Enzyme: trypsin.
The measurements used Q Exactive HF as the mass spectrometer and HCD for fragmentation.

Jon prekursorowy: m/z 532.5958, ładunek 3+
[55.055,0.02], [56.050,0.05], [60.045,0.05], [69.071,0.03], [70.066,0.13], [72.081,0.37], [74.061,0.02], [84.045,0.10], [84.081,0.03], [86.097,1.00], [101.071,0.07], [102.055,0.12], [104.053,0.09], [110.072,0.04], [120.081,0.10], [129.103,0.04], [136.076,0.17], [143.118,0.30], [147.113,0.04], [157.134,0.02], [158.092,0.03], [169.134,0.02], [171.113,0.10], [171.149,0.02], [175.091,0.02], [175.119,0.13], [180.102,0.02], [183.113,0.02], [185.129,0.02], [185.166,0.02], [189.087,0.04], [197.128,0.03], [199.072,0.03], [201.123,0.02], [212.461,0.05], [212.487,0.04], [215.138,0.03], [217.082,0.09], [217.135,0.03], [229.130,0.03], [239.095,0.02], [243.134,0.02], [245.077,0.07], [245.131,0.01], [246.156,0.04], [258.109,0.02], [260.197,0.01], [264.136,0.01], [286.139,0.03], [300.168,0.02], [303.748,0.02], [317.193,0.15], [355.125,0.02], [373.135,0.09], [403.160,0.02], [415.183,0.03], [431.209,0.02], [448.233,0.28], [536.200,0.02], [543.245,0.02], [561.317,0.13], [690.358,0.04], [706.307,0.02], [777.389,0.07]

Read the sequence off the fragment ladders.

The neutral mass is 1594.766 Da for the 3+ precursor at m/z 532.5958.

y ions read from the C-terminal end; the starting point is water plus a proton (19.018):
y1 175.119: +156.101 = R
y2 246.156: +71.037 = A
y3 317.193: +71.037 = A
y4 448.233: +131.040 = M
y5 561.317: +113.084 = L/I
y6 690.358: +129.041 = E
y7 777.389: +87.031 = S
Last y ion to whole peptide (MH+): 818.38 = an open gap

Reading the b ions from the N-terminus, with a proton (1.007) as the start:
b2 171.113: +170.106 = maybe A + V, or G + L/I; order not shown
b3 286.139: +115.026 = D
b4 415.183: +129.044 = E
b5 543.245: +128.062 = Q
b6 706.307: +163.062 = Y

b 706.307 plus y 777.389 differs from the neutral mass plus two protons by 113.08 = L/I

Partial sequence: [gap 170.106]DEQYLSELMAAR. L is written for L/I.

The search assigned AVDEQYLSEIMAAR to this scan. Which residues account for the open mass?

The gap of 170.106 is AV, calculated 170.106.
Its calculated mass is 1594.766 Da, and the precursor gives 1594.766.

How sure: almost certain
Assigned peaks: imm(S) 60.045, imm(V) 72.081, imm(E-H2O) 84.045, imm(L/I) 86.097, imm(Q) 101.071, imm(E) 102.055, imm(M) 104.053, imm(Y) 136.076, a2 143.118, y1-NH3 158.092, b2 171.113, y1 175.119, int(LS-H2O) 183.113, int(SE-CO) 189.087, int(SE-H2O) 199.072, int(LS) 201.123, int(EI-CO) 215.138, int(SE) 217.082, int(IM-CO) 217.135, y2-NH3 229.130, int(EI) 243.134, int(DE) 245.077, int(IM) 245.131, y2 246.156, int(EQ) 258.109, b3 286.139, y3-NH3 300.168, y3 317.193, int(DEQ-H2O) 355.125, int(DEQ) 373.135, b4 415.183, y4-NH3 431.209, y4 448.233, int(DEQY) 536.200, b5 543.245, y5 561.317, y6 690.358, b6 706.307, y7 777.389